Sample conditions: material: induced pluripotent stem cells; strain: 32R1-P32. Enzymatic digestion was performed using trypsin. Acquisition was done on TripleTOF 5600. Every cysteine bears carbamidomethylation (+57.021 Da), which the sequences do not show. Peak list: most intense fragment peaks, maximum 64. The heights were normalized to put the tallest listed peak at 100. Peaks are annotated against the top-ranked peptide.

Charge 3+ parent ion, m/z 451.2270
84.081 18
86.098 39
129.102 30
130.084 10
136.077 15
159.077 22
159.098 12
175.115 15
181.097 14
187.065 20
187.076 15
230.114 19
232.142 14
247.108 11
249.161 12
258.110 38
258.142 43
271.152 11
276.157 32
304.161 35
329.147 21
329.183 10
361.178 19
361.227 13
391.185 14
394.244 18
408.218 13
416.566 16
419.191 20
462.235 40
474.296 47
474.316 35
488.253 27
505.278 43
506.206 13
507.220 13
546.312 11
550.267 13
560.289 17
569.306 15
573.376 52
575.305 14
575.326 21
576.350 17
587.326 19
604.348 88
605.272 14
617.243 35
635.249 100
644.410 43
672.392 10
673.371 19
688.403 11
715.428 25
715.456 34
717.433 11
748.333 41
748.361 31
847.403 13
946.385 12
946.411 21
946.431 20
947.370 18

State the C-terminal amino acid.
K (lysine).

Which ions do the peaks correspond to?
  635.25 y_5
  604.35 b_5
  258.14 y_2-H2O
  505.28 b_4
  748.33 y_6
  86.10 immonium L/I
  617.24 y_5-H2O
  276.16 y_2
  129.10 y_1-H2O
  488.25 b_4-NH3
  587.33 b_5-NH3
  84.08 immonium K-NH3
  576.35 a_5
  391.19 y_3
  847.40 y_7
  506.21 y_4
  717.43 b_6
  329.18 int(TQV)
  130.08 y_1-NH3

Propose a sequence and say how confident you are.
1) KFTQVLEDDEK, 99%